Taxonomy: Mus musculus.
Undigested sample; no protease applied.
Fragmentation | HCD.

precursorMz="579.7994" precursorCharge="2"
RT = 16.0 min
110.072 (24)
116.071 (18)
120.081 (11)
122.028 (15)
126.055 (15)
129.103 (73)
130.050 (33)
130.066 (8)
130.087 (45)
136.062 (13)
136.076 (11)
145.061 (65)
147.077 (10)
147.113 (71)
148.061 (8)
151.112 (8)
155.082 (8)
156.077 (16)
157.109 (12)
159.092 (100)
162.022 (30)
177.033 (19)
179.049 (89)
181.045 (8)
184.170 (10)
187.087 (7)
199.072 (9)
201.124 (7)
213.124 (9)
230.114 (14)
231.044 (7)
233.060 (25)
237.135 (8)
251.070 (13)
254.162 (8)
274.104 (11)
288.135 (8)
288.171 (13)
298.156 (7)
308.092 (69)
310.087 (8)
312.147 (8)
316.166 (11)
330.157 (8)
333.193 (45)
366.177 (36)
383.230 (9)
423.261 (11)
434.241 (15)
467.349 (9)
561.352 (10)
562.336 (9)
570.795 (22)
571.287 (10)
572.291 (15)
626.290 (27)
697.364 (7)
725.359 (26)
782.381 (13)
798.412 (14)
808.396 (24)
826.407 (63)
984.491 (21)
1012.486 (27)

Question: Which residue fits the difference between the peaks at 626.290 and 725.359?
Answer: The two peaks differ by 99.069; this matches valine (V), residue mass 99.068.

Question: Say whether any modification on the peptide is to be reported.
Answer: Negative.

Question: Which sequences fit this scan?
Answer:
  RPNEEVTWK [0.99]

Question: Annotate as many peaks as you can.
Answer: 129.103 (y1-H2O); 130.087 (y1-NH3); 147.113 (y1); 159.092 (immonium W); 237.135 (b2-NH3); 254.162 (b2); 316.166 (y2-NH3); 333.193 (y2); 434.241 (y3); 570.795 (parent-H2O^2+); 571.287 (parent-NH3^2+); 626.290 (b5); 697.364 (a6); 725.359 (b6); 798.412 (a7); 808.396 (b7-H2O); 826.407 (b7); 984.491 (a8); 1012.486 (b8)

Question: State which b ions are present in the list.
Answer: b2, b5, b6, b7 and b8.

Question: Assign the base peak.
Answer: Ion: immonium W. m/z: 159.092. Corresponds to the immonium ion of tryptophan.

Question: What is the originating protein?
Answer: NADH dehydrogenase [ubiquinone] 1 beta subcomplex subunit 1 (Ndufb1, P0DN34), residues 49 to 57.

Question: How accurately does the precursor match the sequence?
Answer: Compared with the calculated m/z (579.7987), the error amounts to +1.1 ppm.